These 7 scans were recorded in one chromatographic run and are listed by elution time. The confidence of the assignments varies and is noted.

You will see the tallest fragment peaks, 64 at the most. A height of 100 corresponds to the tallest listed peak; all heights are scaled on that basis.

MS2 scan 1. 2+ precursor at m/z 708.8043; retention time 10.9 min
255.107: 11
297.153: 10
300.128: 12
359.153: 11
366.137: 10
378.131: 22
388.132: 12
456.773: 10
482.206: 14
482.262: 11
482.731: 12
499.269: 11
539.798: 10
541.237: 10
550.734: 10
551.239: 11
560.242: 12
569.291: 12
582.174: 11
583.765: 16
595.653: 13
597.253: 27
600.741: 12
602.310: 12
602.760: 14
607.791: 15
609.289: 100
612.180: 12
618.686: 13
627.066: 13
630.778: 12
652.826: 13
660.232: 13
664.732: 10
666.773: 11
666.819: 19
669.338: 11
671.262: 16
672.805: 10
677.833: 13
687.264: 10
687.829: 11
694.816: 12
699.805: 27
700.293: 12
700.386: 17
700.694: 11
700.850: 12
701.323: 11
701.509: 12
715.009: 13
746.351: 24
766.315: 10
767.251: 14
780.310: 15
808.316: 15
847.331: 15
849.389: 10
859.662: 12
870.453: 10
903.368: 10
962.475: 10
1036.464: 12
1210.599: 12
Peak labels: none
Proposed sequence: no peptide assigned

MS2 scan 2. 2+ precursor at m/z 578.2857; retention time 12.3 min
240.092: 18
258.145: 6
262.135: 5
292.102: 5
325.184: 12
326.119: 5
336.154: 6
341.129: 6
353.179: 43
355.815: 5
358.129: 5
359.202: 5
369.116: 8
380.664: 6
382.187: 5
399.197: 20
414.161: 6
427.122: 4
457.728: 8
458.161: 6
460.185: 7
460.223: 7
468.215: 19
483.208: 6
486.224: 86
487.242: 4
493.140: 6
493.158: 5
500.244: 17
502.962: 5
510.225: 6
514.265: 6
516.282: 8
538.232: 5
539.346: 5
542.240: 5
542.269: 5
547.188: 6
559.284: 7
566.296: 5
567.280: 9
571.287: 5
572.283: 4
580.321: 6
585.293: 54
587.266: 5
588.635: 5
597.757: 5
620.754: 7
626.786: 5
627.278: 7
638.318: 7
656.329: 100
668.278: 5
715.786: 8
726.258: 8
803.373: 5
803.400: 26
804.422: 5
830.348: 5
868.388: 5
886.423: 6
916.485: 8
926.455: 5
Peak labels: 262.14 (y2 +DK), 399.20 (y3 +H), 486.22 (y4 +S), 585.29 (y5 +V), 656.33 (y6 +A), 803.40 (y7 +F), 916.49 (y8 +L), 240.09 (b2 +(-18.01)-EQ), 353.18 (b3 +L), 500.24 (b4 +F), 571.29 (b5 +A), 468.22 (y4-H2O), 567.28 (y5-H2O), 638.32 (y6-H2O), 514.27 (y9-NH3²⁺), 336.15 (b3-NH3), 325.18 (a3), 258.15 (internal AVS)
Proposed sequence: (-18.01)-EQLFAVSHDK (75%)

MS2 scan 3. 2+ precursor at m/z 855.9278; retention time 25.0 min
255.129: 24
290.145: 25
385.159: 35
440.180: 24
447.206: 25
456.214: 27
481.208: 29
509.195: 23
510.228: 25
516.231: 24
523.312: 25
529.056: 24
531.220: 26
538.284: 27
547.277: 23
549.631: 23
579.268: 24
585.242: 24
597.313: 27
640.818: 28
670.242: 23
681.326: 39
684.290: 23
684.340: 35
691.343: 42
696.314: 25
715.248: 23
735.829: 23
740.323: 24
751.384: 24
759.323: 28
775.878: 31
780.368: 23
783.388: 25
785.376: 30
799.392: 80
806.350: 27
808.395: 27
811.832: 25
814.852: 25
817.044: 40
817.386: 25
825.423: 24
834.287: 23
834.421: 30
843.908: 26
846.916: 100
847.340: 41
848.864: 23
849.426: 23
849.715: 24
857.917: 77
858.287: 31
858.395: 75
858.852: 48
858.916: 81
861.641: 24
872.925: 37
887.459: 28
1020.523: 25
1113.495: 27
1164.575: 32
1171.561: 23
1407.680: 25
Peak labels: 547.28 (y5), 684.34 (y6 +H), 785.38 (y7 +T), 799.39 (y15²⁺), 597.31 (b6), 1164.58 (b11), 846.92 (precursor-H2O²⁺)
Proposed sequence: IPSPTTTDLTHQNTGK (50%)

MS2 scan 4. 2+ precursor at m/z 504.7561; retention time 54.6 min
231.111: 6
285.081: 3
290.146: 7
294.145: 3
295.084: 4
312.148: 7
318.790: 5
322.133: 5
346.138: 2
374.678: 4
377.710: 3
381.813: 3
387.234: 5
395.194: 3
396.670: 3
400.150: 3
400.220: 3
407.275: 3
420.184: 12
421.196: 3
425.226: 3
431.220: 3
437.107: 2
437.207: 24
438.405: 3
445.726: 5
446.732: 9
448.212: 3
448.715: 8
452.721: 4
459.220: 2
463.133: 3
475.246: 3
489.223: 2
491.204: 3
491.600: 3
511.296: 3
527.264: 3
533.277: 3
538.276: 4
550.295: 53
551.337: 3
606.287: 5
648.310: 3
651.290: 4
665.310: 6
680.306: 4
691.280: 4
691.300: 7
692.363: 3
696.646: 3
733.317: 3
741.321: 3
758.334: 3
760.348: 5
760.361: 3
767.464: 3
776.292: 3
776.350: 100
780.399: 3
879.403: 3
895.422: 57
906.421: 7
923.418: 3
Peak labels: 290.15 (y2 +DR), 437.21 (y3 +F), 550.30 (y4 +L), 665.31 (y5 +D), 374.68 (y6²⁺ +T(-18.01)), 895.42 (y7 +F), 448.21 (y7²⁺), 459.22 (b4), 420.18 (y3-NH3), 533.28 (y4-NH3), 648.31 (y5-NH3), 346.14 (internal FT(-18.01)D)
Proposed sequence: LFT(-18.01)DLFDR (85%)
Matched intensity: 38%

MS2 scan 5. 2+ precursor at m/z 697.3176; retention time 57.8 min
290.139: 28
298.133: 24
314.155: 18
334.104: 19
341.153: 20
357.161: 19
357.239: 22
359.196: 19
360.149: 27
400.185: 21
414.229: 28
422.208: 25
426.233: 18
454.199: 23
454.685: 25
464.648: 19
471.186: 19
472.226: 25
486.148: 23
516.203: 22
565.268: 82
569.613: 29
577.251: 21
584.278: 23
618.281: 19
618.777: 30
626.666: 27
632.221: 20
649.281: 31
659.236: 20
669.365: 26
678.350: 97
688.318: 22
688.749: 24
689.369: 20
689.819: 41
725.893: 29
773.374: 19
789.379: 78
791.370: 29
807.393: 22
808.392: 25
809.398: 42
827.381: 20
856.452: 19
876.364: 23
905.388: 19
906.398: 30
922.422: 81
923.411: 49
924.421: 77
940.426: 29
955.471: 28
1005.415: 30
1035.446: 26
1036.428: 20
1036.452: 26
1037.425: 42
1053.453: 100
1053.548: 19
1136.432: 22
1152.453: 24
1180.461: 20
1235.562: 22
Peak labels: 290.14 (y2 +DR), 565.27 (y4 +FQ), 678.35 (y5 +L), 807.39 (y6 +E), 922.42 (y7 +D), 1053.45 (y8 +M), 1235.56 (y10 +S(-18.01)I), 618.28 (y10²⁺), 472.23 (b5), 400.19 (y3-H2O), 789.38 (y6-H2O), 905.39 (y7-NH3), 1035.45 (y8-H2O), 1036.43 (y8-NH3), 454.20 (b5-H2O), 688.32 (precursor-H2O²⁺), 1036.45 (y8-H2O M+1)
Proposed sequence: ASS(-18.01)IMDELFQDR (35%)

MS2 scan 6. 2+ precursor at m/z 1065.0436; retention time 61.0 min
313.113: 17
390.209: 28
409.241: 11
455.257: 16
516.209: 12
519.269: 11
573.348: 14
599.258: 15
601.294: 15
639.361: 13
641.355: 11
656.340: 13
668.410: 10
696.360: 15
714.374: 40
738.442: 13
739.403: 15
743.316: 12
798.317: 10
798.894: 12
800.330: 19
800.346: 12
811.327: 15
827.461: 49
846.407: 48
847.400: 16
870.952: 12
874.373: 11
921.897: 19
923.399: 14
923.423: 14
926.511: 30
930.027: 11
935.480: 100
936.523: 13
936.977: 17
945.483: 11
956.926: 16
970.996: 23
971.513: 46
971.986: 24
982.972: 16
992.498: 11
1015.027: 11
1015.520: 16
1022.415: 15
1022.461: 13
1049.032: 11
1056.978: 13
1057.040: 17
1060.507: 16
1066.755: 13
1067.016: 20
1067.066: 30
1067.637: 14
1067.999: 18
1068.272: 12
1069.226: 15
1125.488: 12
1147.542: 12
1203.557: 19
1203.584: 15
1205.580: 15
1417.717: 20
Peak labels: 390.21 (y3 +GWK), 846.41 (y7), 945.48 (y8 +V), 1203.58 (y11 +GSN), 935.48 (y17²⁺), 971.00 (y18²⁺ +A), 601.29 (b6), 714.37 (b7 +I), 827.46 (b8 +L), 926.51 (b9 +V), 696.36 (b7-H2O)
Proposed sequence: TSAPPFILVGSNVQEAQGWK (90%)
Matched intensity: 32%

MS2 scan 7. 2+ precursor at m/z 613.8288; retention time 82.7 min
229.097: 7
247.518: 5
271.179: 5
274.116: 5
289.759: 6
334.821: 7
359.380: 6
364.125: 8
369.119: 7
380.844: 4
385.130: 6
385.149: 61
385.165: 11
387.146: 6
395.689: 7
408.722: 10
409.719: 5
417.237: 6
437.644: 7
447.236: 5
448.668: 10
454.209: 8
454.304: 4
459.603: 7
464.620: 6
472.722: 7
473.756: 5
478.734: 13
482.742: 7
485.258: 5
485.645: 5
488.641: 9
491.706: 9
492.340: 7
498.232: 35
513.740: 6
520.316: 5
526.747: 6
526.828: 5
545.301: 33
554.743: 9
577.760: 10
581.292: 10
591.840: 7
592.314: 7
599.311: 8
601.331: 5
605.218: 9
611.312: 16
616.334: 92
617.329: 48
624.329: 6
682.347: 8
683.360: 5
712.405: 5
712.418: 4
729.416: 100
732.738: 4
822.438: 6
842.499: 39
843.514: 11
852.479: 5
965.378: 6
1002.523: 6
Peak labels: 417.24 (y3 +EIR), 545.30 (y4 +Q), 616.33 (y5 +A), 729.42 (y6 +L), 842.50 (y7 +L), 274.12 (b2 +C(+57.02)L), 385.15 (b3 +Q(-17.03)), 498.23 (b4 +L), 611.31 (b5 +L), 682.35 (b6 +A), 599.31 (y5-NH3)
Proposed sequence: C(+57.02)LQ(-17.03)LLAQEIR (75%)

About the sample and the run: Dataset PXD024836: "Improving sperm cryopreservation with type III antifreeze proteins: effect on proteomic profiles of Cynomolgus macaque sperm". Sample details: organism: Macaca fascicularis; material: sperm. Enzyme used for proteolysis: trypsin. Run on timsTOF Pro.